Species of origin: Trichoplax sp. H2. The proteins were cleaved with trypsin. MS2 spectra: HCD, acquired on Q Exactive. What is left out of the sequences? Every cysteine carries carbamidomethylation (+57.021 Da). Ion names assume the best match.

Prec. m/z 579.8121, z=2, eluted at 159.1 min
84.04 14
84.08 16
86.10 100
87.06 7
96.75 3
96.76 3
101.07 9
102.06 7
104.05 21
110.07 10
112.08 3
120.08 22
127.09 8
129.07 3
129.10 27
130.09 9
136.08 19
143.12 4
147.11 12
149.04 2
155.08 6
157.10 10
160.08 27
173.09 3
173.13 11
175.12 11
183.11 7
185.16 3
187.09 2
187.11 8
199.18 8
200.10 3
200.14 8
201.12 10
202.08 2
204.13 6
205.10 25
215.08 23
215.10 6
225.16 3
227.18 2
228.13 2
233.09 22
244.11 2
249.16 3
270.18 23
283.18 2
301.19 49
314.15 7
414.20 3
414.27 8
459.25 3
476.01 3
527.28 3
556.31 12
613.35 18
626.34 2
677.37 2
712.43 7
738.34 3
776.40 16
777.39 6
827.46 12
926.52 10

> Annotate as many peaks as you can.
imm(Q-NH3) 84.04, imm(K-NH3) 84.08, imm(L/I) 86.10, imm(Q) 101.07, imm(M) 104.05, int. PG-CO 127.09, y1-H2O 129.10, y1-NH3 130.09, y1 147.11, int. PG 155.08, int. TV-CO 173.13, int. TV-H2O 183.11, y2-NH3 187.11, int. AQ 200.10, int. TV 201.12, y2 204.13, a2 205.10, b2-H2O 215.08, int. VD 215.10, b2 233.09, y3-H2O 283.18, y3 301.19, b3-H2O 314.15, int. DVAQ 414.20, y4 414.27, y7 712.43, y8 827.46, y9 926.52

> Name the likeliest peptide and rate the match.
MTVDVAQLPGK
Estimated confidence: high, 99%
Runners-up: none